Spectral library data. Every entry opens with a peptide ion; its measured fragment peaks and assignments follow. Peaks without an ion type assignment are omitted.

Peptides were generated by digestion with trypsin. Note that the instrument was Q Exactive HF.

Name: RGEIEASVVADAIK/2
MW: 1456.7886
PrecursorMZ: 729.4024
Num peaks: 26
102.055 102 imm. E
112.087 215 imm. R-NH3
129.102 948 y1-H2O
130.086 452 y1-NH3
147.112 999 y1
171.112 116 internal VA
258.107 136 internal ADA
260.196 475 y2
286.138 247 internal VAD
331.232 266 y3
357.175 289 internal VADA
412.715 266 b8-H2O++
421.722 166 b8++
446.259 133 y4
471.255 425 b9++
506.775 157 b10++
517.295 116 y5
564.288 155 b11++
720.884 252 parent-NH3++
743.363 165 b7
842.434 609 b8
941.508 199 b9
1127.568 580 b11
1198.605 682 b12
1284.675 96 y13-NH3
1311.687 294 b13
Assignment confidence: high, 98%